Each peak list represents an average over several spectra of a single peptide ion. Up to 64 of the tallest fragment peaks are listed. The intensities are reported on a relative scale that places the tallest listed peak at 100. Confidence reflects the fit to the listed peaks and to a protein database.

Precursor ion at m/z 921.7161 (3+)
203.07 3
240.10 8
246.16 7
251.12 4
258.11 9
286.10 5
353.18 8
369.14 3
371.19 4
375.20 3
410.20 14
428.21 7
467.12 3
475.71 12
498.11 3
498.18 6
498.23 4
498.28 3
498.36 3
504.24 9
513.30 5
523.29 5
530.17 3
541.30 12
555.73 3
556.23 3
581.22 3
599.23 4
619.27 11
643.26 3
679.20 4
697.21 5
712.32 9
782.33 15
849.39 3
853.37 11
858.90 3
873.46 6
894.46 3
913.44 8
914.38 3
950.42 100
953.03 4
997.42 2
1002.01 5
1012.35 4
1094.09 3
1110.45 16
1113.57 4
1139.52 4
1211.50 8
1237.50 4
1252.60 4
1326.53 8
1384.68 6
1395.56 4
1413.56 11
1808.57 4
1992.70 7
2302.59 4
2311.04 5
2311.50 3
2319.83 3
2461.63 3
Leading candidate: EQLGLPS(ph)SDTEISDTC(cam)PAYDEEAR (40%); alternatively EQLGLPSS(ph)DTEISDTC(cam)PAYDEEAR (35%); alternatively EQLGLPSSDT(ph)EISDTC(cam)PAYDEEAR (20%)
Taxon: Escherichia coli
Ions assigned (first sequence): 203.07: SD internal, 240.10: b_2-H2O, 246.16: y_2, 258.11: b_2, 353.18: b_3-H2O, 371.19: b_3, 375.20: y_3, 410.20: b_4-H2O, 428.21: b_4, 467.12: PS(ph)SD internal, 475.71: y_8(2+), 504.24: y_4, 513.30: a_5, 523.29: b_5-H2O, 541.30: b_5, 555.73: y_9(2+), 556.23: y_9(2+) iso1, 619.27: y_5, 697.21: PS(ph)SDTE internal, 782.33: y_6, 853.37: y_7, 950.42: y_8, 1110.45: y_9, 1139.52: b_11-H3PO4, 1211.50: y_10, 1237.50: b_11, 1252.60: b_12-H3PO4, 1326.53: y_11, 1395.56: y_12-H2O, 1413.56: y_12

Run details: The sample analysed here came from Escherichia coli. Acquired with HCD fragmentation.